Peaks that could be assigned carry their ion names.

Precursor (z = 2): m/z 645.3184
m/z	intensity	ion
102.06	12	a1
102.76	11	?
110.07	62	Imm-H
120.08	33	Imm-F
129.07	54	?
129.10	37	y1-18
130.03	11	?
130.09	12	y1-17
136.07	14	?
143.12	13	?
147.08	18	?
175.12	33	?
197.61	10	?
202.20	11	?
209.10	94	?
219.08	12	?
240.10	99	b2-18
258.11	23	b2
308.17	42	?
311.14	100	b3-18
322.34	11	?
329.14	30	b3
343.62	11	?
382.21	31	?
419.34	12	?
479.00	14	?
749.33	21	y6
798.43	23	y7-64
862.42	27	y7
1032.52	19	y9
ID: EQAVLFM[Oxidation]NHGK
Reliability: 0.90
Modified residues: oxidation on M7; Elemental formula: C56H88N16O17S; Theoretical neutral mass: 1288.6234 Da; Bonds covered: 4 of 10; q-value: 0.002; Species: Bacillus subtilis; Measured neutral mass: 1288.622 Da; Order not shown by the fragments: E1-Q2, F6-K11

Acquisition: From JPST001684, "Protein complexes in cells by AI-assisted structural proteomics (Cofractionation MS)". The biological material was derived from Bacillus subtilis subsp. subtilis str. 168. Sample details: strain: 168. Protein cleavage by trypsin. Data acquired on Q Exactive.